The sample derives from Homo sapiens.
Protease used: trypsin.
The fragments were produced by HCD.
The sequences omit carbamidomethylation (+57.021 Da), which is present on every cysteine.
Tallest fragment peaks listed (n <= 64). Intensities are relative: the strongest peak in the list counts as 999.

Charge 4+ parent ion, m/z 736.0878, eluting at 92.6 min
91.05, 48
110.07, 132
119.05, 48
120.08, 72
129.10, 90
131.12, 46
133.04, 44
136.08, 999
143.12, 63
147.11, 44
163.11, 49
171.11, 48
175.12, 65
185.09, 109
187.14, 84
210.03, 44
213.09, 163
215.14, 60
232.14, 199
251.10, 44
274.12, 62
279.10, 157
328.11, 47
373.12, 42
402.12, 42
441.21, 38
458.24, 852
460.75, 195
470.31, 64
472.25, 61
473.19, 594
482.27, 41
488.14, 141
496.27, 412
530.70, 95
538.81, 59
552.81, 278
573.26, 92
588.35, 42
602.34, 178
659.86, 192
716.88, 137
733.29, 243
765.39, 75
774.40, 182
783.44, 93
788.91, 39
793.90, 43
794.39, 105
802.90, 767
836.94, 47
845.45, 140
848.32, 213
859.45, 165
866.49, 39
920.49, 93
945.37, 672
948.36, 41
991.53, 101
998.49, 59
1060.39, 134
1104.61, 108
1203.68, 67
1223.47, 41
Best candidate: TLVRPSEHALVDNDGLYDPDCDPEGR picked at isotope +1 (prob. 0.90)
Modifications: only the fixed ones
Matched intensity: 90%
Bond coverage: 20 of 25
Protein: Tumor-associated calcium signal transducer 2 (TACSTD2, P09758)
Position in protein: 88-113
Matched peaks: 136.08: immonium Y | 458.24: y4 | 802.90: b15^2 | 945.37: y8 | 473.19: y8^2 | 496.27: b9^2 | 552.81: b10^2 | 733.29: y6 | 848.32: y7 | 232.14: y2 | 460.75: b8^2 | 659.86: b12^2 | 774.40: b14^2 | 602.34: b11^2 | 859.45: b16^2 | 213.09: internal DP | 279.10: internal YD | 488.14: internal DPDC | 716.88: b13^2 | 1060.39: y9 | 110.07: immonium H | 185.09: internal PS | 1104.61: b10 | 794.39: b15-NH3^2 | 991.53: b9 | 530.70: y9^2 | 783.44: b7 | 920.49: b8 | 573.26: y5 | 187.14: a2 | 765.39: b14-H2O^2 | 1203.68: b11 | 175.12: y1 | 470.31: b4 | 143.12: internal GL-CO | 215.14: b2 | 998.49: b18^2 | 171.11: internal GL | 328.11: internal DPD | 251.10: internal YD-CO | 133.04: immonium C(cam) | 793.90: b15-H2O^2 | 402.12: internal DNDG | 373.12: internal PDC | 1223.47: y10 | 441.21: y4-NH3